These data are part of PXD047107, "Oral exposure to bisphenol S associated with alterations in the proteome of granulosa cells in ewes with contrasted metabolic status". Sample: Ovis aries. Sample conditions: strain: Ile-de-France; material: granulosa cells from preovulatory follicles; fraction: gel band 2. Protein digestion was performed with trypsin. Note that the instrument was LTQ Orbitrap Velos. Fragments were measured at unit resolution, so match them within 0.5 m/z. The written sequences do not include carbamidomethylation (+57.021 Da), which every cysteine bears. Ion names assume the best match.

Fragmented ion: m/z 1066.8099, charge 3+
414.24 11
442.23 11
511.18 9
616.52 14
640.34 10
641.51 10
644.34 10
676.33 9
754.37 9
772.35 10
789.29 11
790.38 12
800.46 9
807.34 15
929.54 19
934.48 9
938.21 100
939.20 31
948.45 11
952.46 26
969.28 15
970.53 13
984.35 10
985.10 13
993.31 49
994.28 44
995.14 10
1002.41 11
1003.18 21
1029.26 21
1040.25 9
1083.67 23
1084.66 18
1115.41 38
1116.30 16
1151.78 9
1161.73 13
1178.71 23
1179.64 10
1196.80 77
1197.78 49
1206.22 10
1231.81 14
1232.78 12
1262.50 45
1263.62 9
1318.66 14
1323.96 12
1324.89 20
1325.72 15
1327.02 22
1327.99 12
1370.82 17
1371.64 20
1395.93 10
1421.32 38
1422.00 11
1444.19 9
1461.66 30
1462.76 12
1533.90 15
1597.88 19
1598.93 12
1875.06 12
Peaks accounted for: 616.52 -> y9^2; 676.33 -> b7; 790.38 -> b8-NH3; 807.34 -> b8; 938.21 -> y15^2; 952.46 -> b9-H2O; 993.31 -> y16-H2O^2; 1002.41 -> y16^2; 1083.67 -> b10; 1084.66 -> b10 M+1; 1115.41 -> y18^2; 1178.71 -> b11-H2O; 1179.64 -> b11-H2O M+1; 1196.80 -> b11 or y19^2; 1231.81 -> y9; 1232.78 -> y9 M+1; 1262.50 -> y20^2; 1323.96 -> b23^2; 1324.89 -> b12; 1325.72 -> b12 M+1; 1327.02 -> y21^2; 1422.00 -> b13; 1533.90 -> y12; 1875.06 -> y15
Likeliest peptide: N(+0.98)GGETSEMYLIQPEDSSKPYRVYCDMK
P(correct): 0.35
Runners-up: NGGETSEMYLIQ(+0.98)PEDSSKPYRVYCDMK [0.10]
The site of the modification is ambiguous.